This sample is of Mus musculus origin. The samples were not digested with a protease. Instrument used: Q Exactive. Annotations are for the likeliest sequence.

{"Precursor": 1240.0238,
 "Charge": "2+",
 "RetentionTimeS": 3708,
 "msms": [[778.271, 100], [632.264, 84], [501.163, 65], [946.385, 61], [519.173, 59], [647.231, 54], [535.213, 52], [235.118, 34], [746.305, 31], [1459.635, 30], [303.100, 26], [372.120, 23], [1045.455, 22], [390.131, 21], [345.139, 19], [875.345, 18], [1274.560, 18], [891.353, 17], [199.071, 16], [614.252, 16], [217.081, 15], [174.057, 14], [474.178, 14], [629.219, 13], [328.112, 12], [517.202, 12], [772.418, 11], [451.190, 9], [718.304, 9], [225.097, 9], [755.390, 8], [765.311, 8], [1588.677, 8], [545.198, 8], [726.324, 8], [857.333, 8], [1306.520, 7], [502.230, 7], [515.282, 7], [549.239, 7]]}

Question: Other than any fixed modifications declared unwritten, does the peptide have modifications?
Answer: The answer is yes: acetylation on the N-terminus.

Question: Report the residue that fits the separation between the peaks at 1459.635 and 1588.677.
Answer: It works out to 129.042, which fits glutamate (E) (residue mass 129.043).

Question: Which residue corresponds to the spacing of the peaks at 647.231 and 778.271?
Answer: The match is methionine (M): gap 131.040, residue mass 131.040.

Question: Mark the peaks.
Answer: 535.213 is y4 | 632.264 is y5 +P | 746.305 is y6 +N | 875.345 is y7 +E | 946.385 is y8 +A | 1045.455 is y9 +V | 1274.560 is y11 +TQ | 1459.635 is y13 +GQ | 1588.677 is y14 +E | 174.057 is b1 +[Acetyl]-M | 303.100 is b2 +E | 390.131 is b3 +S | 519.173 is b4 +E | 647.231 is b5 +Q | 778.271 is b6 +M | 891.353 is b7 +L | 1306.520 is b11 | 517.202 is y4-H2O | 614.252 is y5-H2O | 857.333 is y7-H2O | 372.120 is b3-H2O | 501.163 is b4-H2O | 629.219 is b5-H2O | 199.071 is internal-ES-H2O | 217.081 is internal-ES | 225.097 is internal-HS | 235.118 is internal-PH | 345.139 is internal-SEQ | 451.190 is internal-PHSE | 474.178 is internal-ESEQ | 502.230 is internal-EQML

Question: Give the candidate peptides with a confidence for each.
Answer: [Acetyl]-MESEQMLEGQTQVAENPHSEY (firm)

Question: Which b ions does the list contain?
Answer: b1, b2, b3, b4, b5, b6, b7 and b11.

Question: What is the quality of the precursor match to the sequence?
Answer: The calculated m/z comes out at 1240.0230, for an error of +0.6 ppm.

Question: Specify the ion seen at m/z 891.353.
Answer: m/z 891.353 is labelled b7, which refers to the first 7 residues (MESEQML), charge 1+.